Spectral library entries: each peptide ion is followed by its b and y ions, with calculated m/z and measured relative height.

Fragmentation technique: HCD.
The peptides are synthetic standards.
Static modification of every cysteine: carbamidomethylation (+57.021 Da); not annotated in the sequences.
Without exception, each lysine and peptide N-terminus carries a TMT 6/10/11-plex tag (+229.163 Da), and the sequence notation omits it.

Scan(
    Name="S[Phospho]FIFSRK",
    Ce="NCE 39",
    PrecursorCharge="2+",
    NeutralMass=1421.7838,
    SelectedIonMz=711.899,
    peak_list={376.276: (1.00, "y1"), 397.169: (0.04, "b1"), 440.284: (0.06, "y5^2"), 513.819: (0.10, "y6^2"), 532.377: (0.04, "y2"), 619.409: (0.09, "y3"), 766.477: (0.12, "y4"), 879.561: (0.10, "y5"), 1026.630: (0.07, "y6")}
)

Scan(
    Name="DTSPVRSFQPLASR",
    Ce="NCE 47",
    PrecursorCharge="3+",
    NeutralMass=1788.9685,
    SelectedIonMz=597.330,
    peak_list={175.119: (0.66, "y1"), 262.151: (0.12, "y2"), 272.166: (0.02, "y5^2"), 333.188: (0.14, "y3"), 345.197: (0.37, "b1"), 443.253: (0.13, "b6^2"), 446.245: (0.31, "b2"), 486.769: (0.09, "b7^2"), 531.296: (0.03, "y9^2"), 533.277: (1.00, "b3"), 543.325: (0.54, "y5"), 560.303: (0.18, "b8^2"), 624.333: (0.28, "b9^2"), 629.357: (0.03, "y11^2"), 630.330: (0.04, "b4"), 671.383: (0.06, "y6"), 672.873: (0.06, "y12^2"), 723.397: (0.09, "y13^2"), 729.398: (0.16, "b5"), 818.452: (0.10, "y7"), 905.484: (0.17, "y8")}
)

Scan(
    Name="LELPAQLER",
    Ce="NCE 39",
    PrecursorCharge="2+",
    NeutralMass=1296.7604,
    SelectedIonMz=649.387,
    peak_list={175.119: (0.95, "y1"), 304.162: (0.07, "y2"), 343.254: (0.39, "b1"), 417.246: (0.07, "y3"), 472.297: (0.99, "b2"), 545.304: (0.04, "y4"), 585.381: (1.00, "b3"), 616.341: (0.04, "y5"), 682.434: (0.06, "b4"), 713.394: (0.55, "y6"), 753.471: (0.41, "b5"), 826.478: (0.44, "y7"), 881.529: (0.37, "b6"), 955.521: (0.32, "y8"), 994.613: (0.07, "b7"), 1123.656: (0.14, "b8")}
)

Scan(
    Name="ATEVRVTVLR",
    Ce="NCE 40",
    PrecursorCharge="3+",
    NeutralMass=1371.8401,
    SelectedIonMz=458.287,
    peak_list={175.119: (1.00, "y1"), 288.203: (0.12, "y2"), 301.207: (0.25, "b1"), 372.248: (0.04, "y6^2"), 387.271: (0.13, "y3"), 393.737: (0.20, "b5^2"), 402.255: (0.37, "b2"), 421.782: (0.64, "y7^2"), 443.271: (0.06, "b6^2"), 486.303: (0.03, "y8^2"), 488.319: (0.46, "y4"), 493.795: (0.24, "b7^2"), 531.298: (0.87, "b3"), 536.827: (0.07, "y9^2"), 543.329: (0.12, "b8^2"), 587.388: (0.48, "y5"), 599.871: (0.08, "b9^2"), 630.366: (0.15, "b4"), 786.467: (0.02, "b5"), 971.600: (0.01, "y8"), 986.583: (0.02, "b7")}
)

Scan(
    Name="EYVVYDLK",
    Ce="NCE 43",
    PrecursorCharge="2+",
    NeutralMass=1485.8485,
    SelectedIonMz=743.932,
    peak_list={359.213: (1.00, "b1"), 376.276: (0.40, "y1"), 489.360: (0.69, "y2"), 522.276: (0.99, "b2"), 604.387: (0.15, "y3"), 621.345: (0.73, "b3"), 720.413: (0.28, "b4"), 767.450: (0.19, "y4"), 866.518: (0.11, "y5"), 883.476: (0.05, "b5"), 965.587: (0.04, "y6"), 998.503: (0.21, "b6"), 1111.587: (0.01, "b7"), 1128.650: (0.03, "y7")}
)

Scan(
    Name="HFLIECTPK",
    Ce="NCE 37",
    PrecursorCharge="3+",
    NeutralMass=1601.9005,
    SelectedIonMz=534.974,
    peak_list={237.168: (0.22, "y2^2"), 257.652: (0.13, "b2^2"), 287.692: (0.01, "y3^2"), 314.194: (0.21, "b3^2"), 367.229: (0.28, "b1"), 370.736: (0.07, "b4^2"), 376.276: (0.28, "y1"), 435.258: (0.06, "b5^2"), 473.328: (1.00, "y2"), 514.298: (0.51, "b2"), 574.376: (0.10, "y3"), 627.382: (0.58, "b3"), 734.407: (0.08, "y4"), 740.466: (0.13, "b4"), 863.449: (0.05, "y5"), 869.508: (0.09, "b5")}
)

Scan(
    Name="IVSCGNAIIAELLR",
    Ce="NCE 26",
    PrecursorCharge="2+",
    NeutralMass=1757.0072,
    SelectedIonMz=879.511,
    peak_list={175.119: (0.39, "y1"), 288.203: (0.04, "y2"), 343.254: (1.00, "b1"), 401.287: (0.27, "y3"), 442.323: (0.70, "b2"), 529.355: (0.23, "b3"), 601.367: (0.12, "y5"), 689.385: (0.16, "b4"), 708.387: (0.03, "y13^2"), 714.451: (0.13, "y6"), 746.407: (0.05, "b5"), 860.450: (0.08, "b6"), 898.572: (0.08, "y8"), 931.487: (0.14, "b7"), 1012.615: (0.06, "y9"), 1044.571: (0.23, "b8"), 1069.636: (0.16, "y10"), 1157.655: (0.16, "b9"), 1228.692: (0.06, "b10"), 1229.667: (0.21, "y11"), 1316.699: (0.53, "y12"), 1357.735: (0.21, "b11"), 1415.767: (0.69, "y13"), 1470.819: (0.09, "b12"), 1583.903: (0.15, "b13")}
)

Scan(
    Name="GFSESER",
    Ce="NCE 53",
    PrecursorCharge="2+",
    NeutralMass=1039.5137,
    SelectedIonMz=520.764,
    peak_list={175.119: (1.00, "y1"), 287.192: (0.40, "b1"), 304.162: (0.06, "y2"), 391.194: (0.18, "y3"), 434.260: (0.37, "b2"), 520.236: (0.03, "y4"), 521.292: (0.30, "b3"), 607.268: (0.03, "y5"), 650.335: (0.15, "b4"), 737.367: (0.02, "b5")}
)

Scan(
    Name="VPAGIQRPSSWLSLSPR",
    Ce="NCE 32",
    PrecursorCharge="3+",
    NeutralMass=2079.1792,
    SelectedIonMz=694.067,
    peak_list={175.119: (0.32, "y1"), 272.172: (0.16, "y2"), 329.239: (0.89, "b1"), 359.204: (0.11, "y3"), 472.288: (0.05, "y4"), 476.301: (0.16, "b7^2"), 497.328: (0.05, "b3"), 554.350: (0.26, "b4"), 559.320: (0.16, "y5"), 611.859: (0.05, "b10^2"), 667.434: (0.16, "b5"), 672.404: (0.16, "y6"), 704.899: (0.11, "b11^2"), 761.441: (0.05, "b12^2"), 792.436: (0.05, "y14^2"), 795.493: (0.05, "b6"), 804.957: (0.16, "b13^2"), 858.483: (0.11, "y7"), 861.499: (0.11, "b14^2"), 876.481: (1.00, "y16^2"), 905.015: (0.05, "b15^2"), 945.515: (0.05, "y8"), 953.541: (0.05, "b16^2"), 1032.547: (0.05, "y9"), 1129.600: (0.53, "y10")}
)

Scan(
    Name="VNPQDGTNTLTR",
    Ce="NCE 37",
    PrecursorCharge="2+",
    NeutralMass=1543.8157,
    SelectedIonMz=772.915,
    peak_list={175.119: (0.36, "y1"), 276.167: (0.08, "y2"), 329.239: (0.72, "b1"), 389.251: (0.06, "y3"), 443.282: (0.82, "b2"), 490.298: (0.06, "y4"), 540.334: (0.03, "b3"), 551.778: (0.04, "y10^2"), 604.341: (0.05, "y5"), 668.393: (0.12, "b4"), 705.389: (0.03, "y6"), 762.410: (1.00, "y7"), 783.420: (0.41, "b5"), 840.441: (0.06, "b6"), 877.437: (0.11, "y8"), 941.489: (0.07, "b7"), 1005.496: (0.05, "y9"), 1055.532: (0.06, "b8"), 1102.549: (0.38, "y10"), 1156.580: (0.05, "b9"), 1216.592: (0.27, "y11"), 1269.664: (0.02, "b10"), 1370.711: (0.06, "b11")}
)

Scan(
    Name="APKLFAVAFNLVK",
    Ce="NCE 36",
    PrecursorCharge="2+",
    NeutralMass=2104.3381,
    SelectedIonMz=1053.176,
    peak_list={301.207: (0.29, "b1"), 376.276: (0.49, "y1"), 475.344: (0.17, "y2"), 543.857: (0.03, "b6^2"), 588.428: (0.09, "y3"), 593.392: (0.08, "b7^2"), 628.910: (0.10, "b8^2"), 702.471: (0.15, "y4"), 755.518: (0.11, "b3"), 759.466: (0.31, "b10^2"), 816.008: (0.10, "b11^2"), 849.540: (0.10, "y5"), 865.542: (0.05, "b12^2"), 868.602: (0.11, "b4"), 903.076: (1.00, "y12^2"), 920.577: (0.16, "y6"), 1015.670: (0.11, "b5"), 1019.645: (0.07, "y7"), 1086.708: (0.14, "b6"), 1090.682: (0.08, "y8"), 1185.776: (0.16, "b7"), 1237.751: (0.11, "y9"), 1256.813: (0.12, "b8"), 1350.835: (0.05, "y10"), 1403.881: (0.06, "b9"), 1517.924: (0.08, "b10"), 1631.009: (0.08, "b11"), 1730.077: (0.07, "b12"), 1805.145: (0.06, "y12")}
)

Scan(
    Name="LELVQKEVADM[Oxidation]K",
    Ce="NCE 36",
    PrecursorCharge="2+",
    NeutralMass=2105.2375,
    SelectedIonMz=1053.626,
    peak_list={343.254: (0.35, "b1"), 376.276: (0.45, "y1"), 472.297: (0.88, "b2"), 523.311: (0.58, "y2"), 585.381: (0.88, "b3"), 638.338: (0.12, "y3"), 647.876: (0.02, "y7^2"), 649.908: (0.13, "b7^2"), 684.449: (0.68, "b4"), 699.442: (0.13, "b8^2"), 709.375: (0.13, "y4"), 711.905: (0.07, "y8^2"), 734.961: (0.12, "b9^2"), 761.439: (0.05, "y9^2"), 792.474: (0.67, "b10^2"), 808.444: (0.12, "y5"), 812.508: (0.40, "b5"), 817.981: (0.08, "y10^2"), 865.992: (0.03, "b11^2"), 882.503: (0.07, "y11^2"), 937.486: (0.12, "y6"), 1169.766: (0.37, "b6"), 1294.744: (0.08, "y7"), 1298.808: (0.57, "b7"), 1397.877: (0.33, "b8"), 1422.803: (0.08, "y8"), 1468.914: (0.23, "b9"), 1521.871: (0.07, "y9"), 1583.941: (1.00, "b10"), 1634.955: (0.03, "y10")}
)

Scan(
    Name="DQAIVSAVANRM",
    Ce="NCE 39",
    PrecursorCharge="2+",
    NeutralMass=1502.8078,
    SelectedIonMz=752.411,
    peak_list={150.058: (0.03, "y1"), 306.159: (0.11, "y2"), 345.197: (1.00, "b1"), 420.202: (0.05, "y3"), 473.256: (0.50, "b2"), 491.239: (0.06, "y4"), 544.293: (0.74, "b3"), 590.308: (0.04, "y5"), 657.377: (0.47, "b4"), 661.345: (0.05, "y6"), 677.886: (0.04, "b11^2"), 748.377: (0.10, "y7"), 756.445: (0.18, "b5"), 843.477: (0.14, "b6"), 847.445: (0.10, "y8"), 914.514: (0.12, "b7"), 960.530: (0.06, "y9"), 1013.583: (0.05, "b8"), 1031.567: (0.07, "y10"), 1084.620: (0.02, "b9"), 1159.625: (0.16, "y11"), 1198.663: (0.02, "b10")}
)